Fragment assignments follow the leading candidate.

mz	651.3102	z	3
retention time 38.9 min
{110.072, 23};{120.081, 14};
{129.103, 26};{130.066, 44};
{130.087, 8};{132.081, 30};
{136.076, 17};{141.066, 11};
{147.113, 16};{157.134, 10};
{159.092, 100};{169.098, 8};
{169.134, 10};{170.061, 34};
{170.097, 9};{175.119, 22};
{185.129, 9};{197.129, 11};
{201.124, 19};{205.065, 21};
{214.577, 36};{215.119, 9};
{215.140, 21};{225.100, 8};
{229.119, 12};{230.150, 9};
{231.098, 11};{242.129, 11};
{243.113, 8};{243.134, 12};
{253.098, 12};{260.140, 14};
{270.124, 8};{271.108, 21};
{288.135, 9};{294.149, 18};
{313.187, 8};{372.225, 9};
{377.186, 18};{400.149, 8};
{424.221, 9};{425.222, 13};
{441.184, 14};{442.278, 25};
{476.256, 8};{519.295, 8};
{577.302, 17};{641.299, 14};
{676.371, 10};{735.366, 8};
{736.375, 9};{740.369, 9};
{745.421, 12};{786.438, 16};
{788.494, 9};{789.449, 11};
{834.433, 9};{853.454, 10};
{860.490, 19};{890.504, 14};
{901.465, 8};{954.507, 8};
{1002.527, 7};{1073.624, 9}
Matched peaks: 147.113 y1 | 294.149 y2 | 441.184 y3 | 641.299 y5 | 740.369 y6 | 853.454 y7 | 954.507 y8 | 288.135 b2 | 129.103 y1-H2O | 130.087 y1-NH3 | 230.150 y2-CH4SO | 377.186 y3-CH4SO | 476.256 y4-CH4SO | 577.302 y5-CH4SO | 676.371 y6-CH4SO | 890.504 y8-CH4SO | 270.124 b2-H2O | 260.140 a2 | 110.072 immonium H | 159.092 immonium W
Call: WTEIEDSHTLVTVM(ox)M(ox)K (prob. 0.99)
Theoretical neutral mass: 1950.9067 Da | Explained intensity: 36% | Backbone bonds with an ion: 8 of 15 | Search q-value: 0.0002 | Organism: Homo sapiens | Neutral mass: 1950.909 Da | Order taken from the database: W1-T2, E3-H8, T12-V13
Apparently also in the isolation window: LADPAVTDFPAGK/2 at m/z 651.34, with 185.129 b2 | 372.225 y4 | 519.295 y5 | 735.366 y7 | 834.433 y8 | 1002.527 y10

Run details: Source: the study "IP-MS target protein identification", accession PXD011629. The sample: material: SDS-PAGE gel band of immunoprecipitate; treatment: immunoprecipitation with monoclonal antibody; extract: antibody pull-down, in-gel digest. The digestion used trypsin. Tandem mass spectra were obtained by HCD.